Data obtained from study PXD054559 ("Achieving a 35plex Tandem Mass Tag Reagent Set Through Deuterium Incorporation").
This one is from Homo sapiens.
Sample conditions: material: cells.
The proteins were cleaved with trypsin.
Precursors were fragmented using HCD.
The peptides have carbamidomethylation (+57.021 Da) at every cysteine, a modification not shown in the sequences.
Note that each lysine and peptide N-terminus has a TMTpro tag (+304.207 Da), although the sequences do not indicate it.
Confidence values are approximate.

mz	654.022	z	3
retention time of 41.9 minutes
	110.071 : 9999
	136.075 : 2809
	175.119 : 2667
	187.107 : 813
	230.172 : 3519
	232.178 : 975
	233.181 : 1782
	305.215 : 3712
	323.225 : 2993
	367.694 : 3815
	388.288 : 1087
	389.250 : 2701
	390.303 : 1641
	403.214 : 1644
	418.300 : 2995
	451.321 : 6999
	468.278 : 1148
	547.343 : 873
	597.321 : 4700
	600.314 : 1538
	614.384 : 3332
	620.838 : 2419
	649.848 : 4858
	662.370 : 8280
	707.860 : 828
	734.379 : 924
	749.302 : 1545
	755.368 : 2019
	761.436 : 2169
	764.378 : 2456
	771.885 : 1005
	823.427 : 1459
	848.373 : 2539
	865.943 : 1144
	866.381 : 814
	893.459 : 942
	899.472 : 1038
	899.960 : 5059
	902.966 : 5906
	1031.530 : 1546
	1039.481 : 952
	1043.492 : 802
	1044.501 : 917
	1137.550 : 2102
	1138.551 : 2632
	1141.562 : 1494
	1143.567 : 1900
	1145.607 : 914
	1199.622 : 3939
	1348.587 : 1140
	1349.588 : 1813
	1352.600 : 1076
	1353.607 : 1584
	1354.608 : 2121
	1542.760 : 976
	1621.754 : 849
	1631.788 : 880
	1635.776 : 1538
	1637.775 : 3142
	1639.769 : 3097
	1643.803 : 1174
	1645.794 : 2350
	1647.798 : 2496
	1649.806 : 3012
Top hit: IEDVPAPSTSADK plus a sodium ion in place of a proton (+21.982 Da), site not determined 0.90
Protein: Nuclear autoantigenic sperm protein (NASP, P49321) | Observed mass: 1959.044 Da
Explained peaks: 451.321 y(1); 1031.530 y(7); 1199.622 y(9); 600.314 y(9)(2+); 649.848 y(10)(2+); 1542.760 y(12); 771.885 y(12)(2+); 418.300 b(1); 547.343 b(2); 662.370 b(3); 761.436 b(4); 390.303 a(1); 305.215 tag ion